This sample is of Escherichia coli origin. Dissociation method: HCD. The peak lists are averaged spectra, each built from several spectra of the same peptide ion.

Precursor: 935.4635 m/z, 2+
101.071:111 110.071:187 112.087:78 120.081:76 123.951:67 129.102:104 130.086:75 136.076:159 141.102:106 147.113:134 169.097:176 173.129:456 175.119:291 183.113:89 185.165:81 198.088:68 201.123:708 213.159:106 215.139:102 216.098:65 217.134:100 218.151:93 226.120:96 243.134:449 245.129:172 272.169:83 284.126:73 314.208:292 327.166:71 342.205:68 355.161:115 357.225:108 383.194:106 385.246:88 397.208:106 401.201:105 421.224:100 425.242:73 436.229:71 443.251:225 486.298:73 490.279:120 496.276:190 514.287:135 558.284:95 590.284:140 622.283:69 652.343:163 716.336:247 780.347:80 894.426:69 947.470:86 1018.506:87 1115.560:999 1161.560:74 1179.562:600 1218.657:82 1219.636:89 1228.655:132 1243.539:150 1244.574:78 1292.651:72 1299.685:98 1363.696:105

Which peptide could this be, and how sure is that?
* TVLEALPAASHPM[Oxidation]DVM[Oxidation]R (high, 99%)

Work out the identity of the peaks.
{"110.071": "H immonium", "112.087": "R-NH3 immonium", "173.129": "a2+", "175.119": "y1+", "183.113": "b2-H2O+", "201.123": "b2+", "314.208": "b3+", "327.166": "int. PAAS", "342.205": "int. VLE", "357.225": "y3-CH4SO+", "421.224": "y3+", "425.242": "b4-H2O+", "443.251": "b4+", "486.298": "a5+", "496.276": "b5-H2O+", "514.287": "b5+", "590.284": "y11-CH4SO++", "622.283": "y11++", "716.336": "y6-CH4SO+", "780.347": "y6+", "1179.562": "y11-CH4SO+", "1292.651": "y12-CH4SO+", "1363.696": "y13-CH4SO+"}

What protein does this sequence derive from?
2-methylcitrate synthase (prpC, P31660), residues 95 to 111.